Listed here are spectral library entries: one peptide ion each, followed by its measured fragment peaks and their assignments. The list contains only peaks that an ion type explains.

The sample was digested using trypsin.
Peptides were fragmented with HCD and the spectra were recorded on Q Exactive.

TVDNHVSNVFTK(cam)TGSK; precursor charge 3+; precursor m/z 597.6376
129.102 59 y1-H2O
130.086 15 y1-NH3
147.113 25 y1
173.128 100 a2
201.123 46 b2
339.692 12 y6++
367.134 13 internal DNH
392.212 17 y4
413.225 22 y7++
577.329 12 y5
660.365 12 y6-H2O
666.318 12 b6
678.376 55 y6
787.384 19 y14-NH3++
795.894 58 y14++
825.446 68 y7
849.384 15 b8-H2O
867.395 38 b8
966.462 29 b9
1125.591 12 y10
Confidence: 90%